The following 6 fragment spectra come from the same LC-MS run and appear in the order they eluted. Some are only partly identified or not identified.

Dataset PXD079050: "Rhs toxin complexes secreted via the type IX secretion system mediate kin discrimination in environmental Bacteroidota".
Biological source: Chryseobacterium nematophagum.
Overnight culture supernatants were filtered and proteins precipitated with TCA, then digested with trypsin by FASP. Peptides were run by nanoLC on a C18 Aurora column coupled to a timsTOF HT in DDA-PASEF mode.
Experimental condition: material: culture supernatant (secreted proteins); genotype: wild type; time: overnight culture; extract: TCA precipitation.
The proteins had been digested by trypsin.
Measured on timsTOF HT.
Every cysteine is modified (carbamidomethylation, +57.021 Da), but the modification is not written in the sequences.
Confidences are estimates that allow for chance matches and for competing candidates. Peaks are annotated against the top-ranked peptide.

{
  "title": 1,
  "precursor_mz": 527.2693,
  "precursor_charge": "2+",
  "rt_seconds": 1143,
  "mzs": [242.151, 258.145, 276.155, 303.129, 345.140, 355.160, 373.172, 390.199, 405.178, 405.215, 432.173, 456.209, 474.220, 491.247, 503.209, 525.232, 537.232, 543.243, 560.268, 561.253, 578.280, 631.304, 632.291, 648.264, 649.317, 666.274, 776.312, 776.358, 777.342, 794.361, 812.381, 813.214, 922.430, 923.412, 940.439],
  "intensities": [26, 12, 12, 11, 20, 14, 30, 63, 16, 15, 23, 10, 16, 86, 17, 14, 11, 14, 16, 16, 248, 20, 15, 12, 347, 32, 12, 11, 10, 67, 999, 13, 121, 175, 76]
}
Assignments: 242.15: b2, 258.15: y2-H2O, 276.16: y2, 303.13: int. STN, 345.14: int. TNE, 373.17: y3-NH3, 390.20: y3, 405.22: b3, 432.17: int. STNE, 474.22: y4-NH3, 491.25: y4, 560.27: y5-H2O, 561.25: y5-NH3, 578.28: y5, 631.30: y6-H2O, 632.29: y6-NH3, 649.32: y6, 812.38: y7, 922.43: y8-H2O, 923.41: y8-NH3, 940.44: y8
Leading candidate: LQYASTNEK, probability 99%
Protein: DUF4377 domain-containing protein (D1632_09285, A0A3M7LDV6)
Protein positions: 32-40
Order taken from the database: E8-K9

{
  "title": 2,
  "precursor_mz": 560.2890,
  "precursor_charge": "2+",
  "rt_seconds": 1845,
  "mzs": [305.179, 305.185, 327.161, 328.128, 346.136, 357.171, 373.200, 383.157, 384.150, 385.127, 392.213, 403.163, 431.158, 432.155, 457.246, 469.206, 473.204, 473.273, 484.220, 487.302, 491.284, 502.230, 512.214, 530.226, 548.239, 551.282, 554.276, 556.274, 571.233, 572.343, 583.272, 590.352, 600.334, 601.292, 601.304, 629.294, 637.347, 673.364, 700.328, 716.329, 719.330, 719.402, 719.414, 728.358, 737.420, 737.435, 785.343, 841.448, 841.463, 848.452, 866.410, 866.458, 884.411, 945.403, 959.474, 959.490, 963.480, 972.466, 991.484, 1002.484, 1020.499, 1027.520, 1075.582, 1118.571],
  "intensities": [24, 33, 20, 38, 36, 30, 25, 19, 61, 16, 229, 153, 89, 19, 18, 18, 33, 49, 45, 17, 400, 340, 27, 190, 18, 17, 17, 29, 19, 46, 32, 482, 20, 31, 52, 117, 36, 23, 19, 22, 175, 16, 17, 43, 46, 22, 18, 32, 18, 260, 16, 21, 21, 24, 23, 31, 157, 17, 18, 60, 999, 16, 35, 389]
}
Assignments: 305.18: y3, 383.16: b4, 392.21: y4, 431.16: int. GD[Dehydrated]EF, 473.20: int. D[Dehydrated]EFV, 473.27: y5-H2O, 491.28: y5, 502.23: a5, 512.21: b5-H2O, 530.23: b5, 551.28: precursor-H2O++, 572.34: y6-H2O, 590.35: y6, 629.29: b6, 719.41: y7-H2O, 728.36: b7, 737.42: y7, 848.45: y8-H2O, 866.46: y8, 884.41: b9-H2O, 963.48: y9, 1002.48: y10-H2O, 1020.50: y10
Leading candidate: VGD[Dehydrated]EFVVSSAK, probability 55% / VGDE[Dehydrated]FVVSSAK, probability 35%

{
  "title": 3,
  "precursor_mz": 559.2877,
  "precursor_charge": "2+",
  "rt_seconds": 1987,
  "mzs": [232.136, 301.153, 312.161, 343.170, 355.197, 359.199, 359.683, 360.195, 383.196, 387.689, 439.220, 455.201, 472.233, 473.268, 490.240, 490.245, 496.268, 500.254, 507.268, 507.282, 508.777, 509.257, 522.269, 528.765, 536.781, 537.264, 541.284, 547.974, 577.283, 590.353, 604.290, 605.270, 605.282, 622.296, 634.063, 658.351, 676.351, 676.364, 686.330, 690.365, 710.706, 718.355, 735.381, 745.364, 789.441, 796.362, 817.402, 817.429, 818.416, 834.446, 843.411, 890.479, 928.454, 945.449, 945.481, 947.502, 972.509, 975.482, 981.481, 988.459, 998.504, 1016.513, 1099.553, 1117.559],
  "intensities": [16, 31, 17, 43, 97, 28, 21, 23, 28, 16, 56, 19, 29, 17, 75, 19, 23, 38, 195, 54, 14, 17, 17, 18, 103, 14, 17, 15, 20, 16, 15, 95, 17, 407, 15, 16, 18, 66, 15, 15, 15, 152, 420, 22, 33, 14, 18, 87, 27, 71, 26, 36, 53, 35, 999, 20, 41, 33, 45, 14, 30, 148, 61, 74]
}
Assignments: 343.17: y3-NH3, 355.20: a4, 359.68: y6-NH3++, 360.20: y3, 383.20: b4, 439.22: int. Q[Ammonia-loss]VLD, 490.24: y4-NH3, 496.27: b5, 500.25: y9-NH3++, 507.27: y4, 604.29: y5-H2O, 605.27: y5-NH3, 622.30: y5, 718.36: y6-NH3, 735.38: y6, 817.43: y7-NH3, 834.45: y7, 928.45: y8-NH3, 945.48: y8, 998.50: y9-H2O, 1016.51: y9, 1117.56: precursor
Leading candidate: TAQ[Ammonia-loss]VLDFQGR, probability 70%

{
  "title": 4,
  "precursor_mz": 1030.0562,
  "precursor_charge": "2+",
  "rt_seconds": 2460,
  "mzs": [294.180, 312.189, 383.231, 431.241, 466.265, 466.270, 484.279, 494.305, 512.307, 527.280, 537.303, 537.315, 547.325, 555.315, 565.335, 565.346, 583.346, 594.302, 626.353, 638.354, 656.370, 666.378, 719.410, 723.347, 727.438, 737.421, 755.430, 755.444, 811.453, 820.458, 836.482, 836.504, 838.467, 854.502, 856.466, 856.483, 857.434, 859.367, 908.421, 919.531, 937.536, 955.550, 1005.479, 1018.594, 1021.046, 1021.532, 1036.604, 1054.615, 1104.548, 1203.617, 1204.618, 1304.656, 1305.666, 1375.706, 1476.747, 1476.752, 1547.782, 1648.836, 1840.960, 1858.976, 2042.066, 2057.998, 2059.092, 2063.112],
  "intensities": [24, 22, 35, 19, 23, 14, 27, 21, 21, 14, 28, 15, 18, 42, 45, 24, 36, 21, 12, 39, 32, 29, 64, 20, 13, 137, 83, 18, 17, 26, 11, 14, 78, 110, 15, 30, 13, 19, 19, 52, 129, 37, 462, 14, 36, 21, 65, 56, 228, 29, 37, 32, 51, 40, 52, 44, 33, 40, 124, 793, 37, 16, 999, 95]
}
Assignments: 294.18: y2, 383.23: int. PLTA, 431.24: y3, 484.28: int. PLTAT, 512.31: b5, 555.32: int. PLTATA, 565.34: b6-H2O, 583.35: b6, 594.30: y4, 666.38: b7-H2O, 723.35: y5, 727.44: a8, 737.42: b8-H2O, 755.43: b8, 838.47: b9-H2O, 856.48: b9, 908.42: y7, 937.54: b10-H2O, 955.55: b10, 1005.48: y8, 1021.05: precursor-H2O++, 1021.53: precursor-NH3++, 1036.60: b11-H2O, 1054.62: b11, 1104.55: y9, 1203.62: y10, 1204.62: y10 isotope, 1304.66: y11, 1305.67: y11 isotope, 1375.71: y12, 1476.75: y13, 1547.78: y14, 1648.84: y15, 1840.96: y17-H2O, 1858.98: y17, 2059.09: precursor
Leading candidate: TVPLTATATVVPGQQ[Deamidated]YHFK, probability 95%
Order taken from the database: T1-V2, P3-L4, G13-Q14, F18-K19

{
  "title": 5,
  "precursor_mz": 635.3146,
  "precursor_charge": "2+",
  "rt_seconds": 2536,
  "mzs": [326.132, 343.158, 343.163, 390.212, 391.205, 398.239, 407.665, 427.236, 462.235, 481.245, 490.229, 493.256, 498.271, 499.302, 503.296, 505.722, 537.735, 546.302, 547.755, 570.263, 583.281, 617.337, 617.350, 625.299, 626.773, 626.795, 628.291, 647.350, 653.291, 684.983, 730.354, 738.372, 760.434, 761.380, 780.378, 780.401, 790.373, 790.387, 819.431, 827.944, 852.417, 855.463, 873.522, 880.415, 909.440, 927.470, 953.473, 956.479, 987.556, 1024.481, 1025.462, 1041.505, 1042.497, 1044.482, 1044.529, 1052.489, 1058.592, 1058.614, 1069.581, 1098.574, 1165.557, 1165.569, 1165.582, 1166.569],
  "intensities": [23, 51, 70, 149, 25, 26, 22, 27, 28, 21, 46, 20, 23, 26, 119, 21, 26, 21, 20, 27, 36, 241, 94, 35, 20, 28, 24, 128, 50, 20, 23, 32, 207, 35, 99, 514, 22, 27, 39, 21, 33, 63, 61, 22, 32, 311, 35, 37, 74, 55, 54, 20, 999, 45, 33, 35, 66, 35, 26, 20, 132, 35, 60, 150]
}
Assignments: 326.13: b3-NH3, 343.16: b3, 390.21: y4, 462.24: a4, 490.23: b4, 503.30: y5, 617.34: y6, 625.30: a5, 626.80: precursor-NH3++, 653.29: b5, 780.40: y7, 880.42: b7, 909.44: y8-H2O, 927.47: y8, 1024.48: y9-H2O, 1025.46: y9-NH3, 1042.50: y9
Leading candidate: NIN[Deamidated]FYNITGGR, probability 95%
Order taken from the database: N1-I2, T8-R11

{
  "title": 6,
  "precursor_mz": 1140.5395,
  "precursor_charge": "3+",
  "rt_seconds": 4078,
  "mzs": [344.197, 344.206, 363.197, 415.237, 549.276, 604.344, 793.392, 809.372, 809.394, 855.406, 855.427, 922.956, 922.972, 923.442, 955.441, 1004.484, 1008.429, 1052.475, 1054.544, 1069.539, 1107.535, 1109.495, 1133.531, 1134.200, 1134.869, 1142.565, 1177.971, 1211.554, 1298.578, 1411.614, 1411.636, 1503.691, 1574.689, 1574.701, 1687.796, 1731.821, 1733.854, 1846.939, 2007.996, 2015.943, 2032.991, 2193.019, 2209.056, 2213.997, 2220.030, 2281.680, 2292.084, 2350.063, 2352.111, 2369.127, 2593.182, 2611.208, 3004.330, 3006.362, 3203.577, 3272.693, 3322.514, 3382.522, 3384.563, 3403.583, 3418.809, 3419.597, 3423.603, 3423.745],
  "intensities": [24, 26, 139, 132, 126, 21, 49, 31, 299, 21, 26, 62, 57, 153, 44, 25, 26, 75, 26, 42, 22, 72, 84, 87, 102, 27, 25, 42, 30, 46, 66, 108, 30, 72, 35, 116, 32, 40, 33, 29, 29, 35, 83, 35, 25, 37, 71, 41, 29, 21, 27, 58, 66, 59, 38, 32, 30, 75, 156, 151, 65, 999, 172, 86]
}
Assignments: 344.20: b3, 363.20: y3, 415.24: b4, 549.28: y4, 809.39: y6, 855.41: b9, 923.44: y7, 1052.48: y8, 1069.54: b11, 1109.50: y9, 1134.20: precursor-H2O+++, 1411.61: y12, 1503.69: b15, 1574.69: y13, 1687.80: y14, 1731.82: b17, 2008.00: b19, 2209.06: b21, 2292.08: b22-H2O, 2350.06: y20, 2593.18: b25-NH3, 3004.33: y27
Leading candidate: VMLAPN[Deamidated]GGNTIADFTVELYNSTGENPYWTSR as its M+1 isotope, probability 90%
Protein: T9SS C-terminal target domain-containing protein (D1632_11970, A0A3M7L6I6)
Protein positions: 125-155
Order taken from the database: V1-L3, P5-N9, T10-I11, A12-T15, V16-E17, N20-S21, P26-Y27, T29-R31